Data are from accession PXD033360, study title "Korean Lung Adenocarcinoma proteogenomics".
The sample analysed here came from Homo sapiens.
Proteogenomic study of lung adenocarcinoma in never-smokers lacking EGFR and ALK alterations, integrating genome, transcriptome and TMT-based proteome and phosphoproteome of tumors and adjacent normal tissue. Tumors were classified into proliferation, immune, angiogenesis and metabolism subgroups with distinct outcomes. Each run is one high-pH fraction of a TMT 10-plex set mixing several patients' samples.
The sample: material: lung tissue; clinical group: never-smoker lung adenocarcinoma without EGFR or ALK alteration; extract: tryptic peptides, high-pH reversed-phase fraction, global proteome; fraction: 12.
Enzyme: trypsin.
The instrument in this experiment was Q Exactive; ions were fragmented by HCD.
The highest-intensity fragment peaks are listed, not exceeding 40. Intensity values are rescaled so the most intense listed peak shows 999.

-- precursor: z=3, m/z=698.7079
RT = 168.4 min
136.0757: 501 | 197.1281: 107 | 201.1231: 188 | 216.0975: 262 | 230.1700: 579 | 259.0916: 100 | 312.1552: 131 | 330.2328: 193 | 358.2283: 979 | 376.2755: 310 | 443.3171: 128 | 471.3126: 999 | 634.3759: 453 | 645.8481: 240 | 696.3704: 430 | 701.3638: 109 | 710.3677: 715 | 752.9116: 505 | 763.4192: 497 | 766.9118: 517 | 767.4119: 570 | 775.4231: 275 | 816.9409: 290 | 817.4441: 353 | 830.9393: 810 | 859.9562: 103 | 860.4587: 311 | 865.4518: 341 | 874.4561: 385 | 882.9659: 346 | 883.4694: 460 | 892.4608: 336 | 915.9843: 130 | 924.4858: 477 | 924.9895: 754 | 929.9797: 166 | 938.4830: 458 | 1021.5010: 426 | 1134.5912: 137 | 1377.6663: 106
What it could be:
1. [+229.1629]-QLYEEEIRELQSQIS 0.90
Elemental formula: C88[13C]4H149N22[15N]O32
Calculated mass: 2093.0844 Da
Error: +8.4 ppm
Backbone bonds with an ion: 13 of 14
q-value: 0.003
Measured neutral mass: 2093.102 Da
Peptide ends: one end was not made by the enzyme
Assigned peaks: 136.0757 imm. Y; 201.1231 y2-H2O; 216.0975 internal QS; 230.1700 intact tag; 259.0916 internal EE; 330.2328 a1; 358.2283 b1; 443.3171 a2; 471.3126 b2; 634.3759 b3; 645.8481 b8^2; 701.3638 b9-H2O^2; 710.3677 b9^2; 763.4192 b4; 766.9118 b10^2; 767.4119 b10^2 isotope; 830.9393 b11^2; 865.4518 b12-H2O^2; 874.4561 b12^2; 892.4608 b5; 929.9797 b13-NH3^2; 938.4830 b13^2; 1021.5010 b6; 1134.5912 b7